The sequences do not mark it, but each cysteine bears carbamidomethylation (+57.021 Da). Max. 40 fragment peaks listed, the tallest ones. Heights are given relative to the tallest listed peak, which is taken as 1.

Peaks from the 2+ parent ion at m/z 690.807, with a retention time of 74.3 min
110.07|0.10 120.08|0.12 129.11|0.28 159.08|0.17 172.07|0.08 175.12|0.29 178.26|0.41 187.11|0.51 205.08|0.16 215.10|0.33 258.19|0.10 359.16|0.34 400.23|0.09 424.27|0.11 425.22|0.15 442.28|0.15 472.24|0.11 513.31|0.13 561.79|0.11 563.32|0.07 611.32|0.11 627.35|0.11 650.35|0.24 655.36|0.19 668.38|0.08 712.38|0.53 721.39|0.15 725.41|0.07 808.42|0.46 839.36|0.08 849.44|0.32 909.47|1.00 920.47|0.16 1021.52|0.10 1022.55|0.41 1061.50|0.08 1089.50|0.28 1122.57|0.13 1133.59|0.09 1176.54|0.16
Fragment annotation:
205.08	y2+
839.36	y7+
172.07	b2+
1089.50	b9+
1176.54	b10+
1061.50	a9+
120.08	imm(F)
Interpretation: GNEQLRDFESAN(deam), probability 0.45

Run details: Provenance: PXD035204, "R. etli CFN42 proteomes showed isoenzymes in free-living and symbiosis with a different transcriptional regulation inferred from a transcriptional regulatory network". The sample under study is from Rhizobium etli CFN 42. Sample details: strain: CFN42; material: bacteroids from root nodules; setting: symbiosis with Phaseolus vulgaris; time: 18 days post-inoculation. Protease for the digest: trypsin. Run on LTQ, fragmented with HCD.